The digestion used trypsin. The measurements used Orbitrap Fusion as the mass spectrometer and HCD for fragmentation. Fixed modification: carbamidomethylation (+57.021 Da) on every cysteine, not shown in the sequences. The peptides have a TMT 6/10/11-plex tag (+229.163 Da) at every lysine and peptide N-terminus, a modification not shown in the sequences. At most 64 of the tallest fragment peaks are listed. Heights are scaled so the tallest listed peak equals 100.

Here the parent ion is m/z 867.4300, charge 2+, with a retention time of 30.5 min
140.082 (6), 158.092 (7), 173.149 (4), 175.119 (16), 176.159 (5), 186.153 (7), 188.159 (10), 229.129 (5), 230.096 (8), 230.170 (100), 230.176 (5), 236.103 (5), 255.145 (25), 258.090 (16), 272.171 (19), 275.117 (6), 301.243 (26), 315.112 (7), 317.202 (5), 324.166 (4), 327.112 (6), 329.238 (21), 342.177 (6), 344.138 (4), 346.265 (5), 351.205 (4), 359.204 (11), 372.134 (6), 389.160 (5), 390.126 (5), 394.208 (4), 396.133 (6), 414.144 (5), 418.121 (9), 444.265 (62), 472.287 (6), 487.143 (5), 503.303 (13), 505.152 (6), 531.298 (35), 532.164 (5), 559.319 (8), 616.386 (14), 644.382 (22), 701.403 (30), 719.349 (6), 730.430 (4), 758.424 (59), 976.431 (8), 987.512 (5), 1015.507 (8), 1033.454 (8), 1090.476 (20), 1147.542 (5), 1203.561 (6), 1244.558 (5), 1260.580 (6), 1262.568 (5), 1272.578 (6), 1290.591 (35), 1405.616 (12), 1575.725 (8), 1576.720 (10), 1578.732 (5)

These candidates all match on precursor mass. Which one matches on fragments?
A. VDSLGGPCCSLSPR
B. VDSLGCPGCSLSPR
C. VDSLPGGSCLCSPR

It's A: VDSLGGPCCSLSPR. Matched b and y ion counts: 20 for A, 18 for B and 11 for C.

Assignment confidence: 0.99
Ion assignments: cleaved tag 230.170; b2 444.265; b6 758.424; y12 1290.591; b3 531.298; b5 701.403; a1 301.243; y2-17 255.145; b4 644.382; b1 329.238; y10 1090.476; y2 272.171; int. PC 258.090; y1 175.119; a4 616.386; a3 503.303; y13 1405.616; y3 359.204; int. PCC 418.121; y8 976.431; b8 1015.507; y5 559.319; int. PC-28 230.096; y9 1033.454; int. GPC 315.112; y1-17 158.092; y4 472.287; y6 719.349; y11 1203.561; int. PCCS 505.152; int. GGPC 372.134; y12-18 1272.578; y3-17 342.177; a8 987.512; b10 1262.568; b10-18 1244.558; a6 730.430